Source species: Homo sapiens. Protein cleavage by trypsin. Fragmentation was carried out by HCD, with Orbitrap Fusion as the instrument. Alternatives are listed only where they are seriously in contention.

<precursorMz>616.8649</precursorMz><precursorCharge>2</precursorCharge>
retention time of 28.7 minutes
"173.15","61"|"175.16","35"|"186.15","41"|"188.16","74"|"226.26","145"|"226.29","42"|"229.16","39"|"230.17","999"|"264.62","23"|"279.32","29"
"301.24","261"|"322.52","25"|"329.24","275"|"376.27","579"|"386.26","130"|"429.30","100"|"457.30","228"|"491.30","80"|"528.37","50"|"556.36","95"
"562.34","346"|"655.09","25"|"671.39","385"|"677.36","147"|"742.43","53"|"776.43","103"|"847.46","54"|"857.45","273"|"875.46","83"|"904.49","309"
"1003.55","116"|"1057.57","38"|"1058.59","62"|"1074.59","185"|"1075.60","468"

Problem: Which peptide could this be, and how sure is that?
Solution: {"(tmt)-VGAVDADK(tmt)": "very high, 99%"}

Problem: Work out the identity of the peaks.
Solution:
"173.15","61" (?)|"175.16","35" (?)|"186.15","41" (?)|"188.16","74" (?)|"226.26","145" (?)|"226.29","42" (?)|"229.16","39" (?)|"230.17","999" (tag ion)|"264.62","23" (?)|"279.32","29" (?)
"301.24","261" (a1)|"322.52","25" (?)|"329.24","275" (b1)|"376.27","579" (y1)|"386.26","130" (b2)|"429.30","100" (a3)|"457.30","228" (b3)|"491.30","80" (y2)|"528.37","50" (a4)|"556.36","95" (b4)
"562.34","346" (y3)|"655.09","25" (?)|"671.39","385" (b5)|"677.36","147" (y4)|"742.43","53" (b6)|"776.43","103" (y5)|"847.46","54" (y6)|"857.45","273" (b7)|"875.46","83" (?)|"904.49","309" (y7)
"1003.55","116" (?)|"1057.57","38" (?)|"1058.59","62" (?)|"1074.59","185" (?)|"1075.60","468" (?)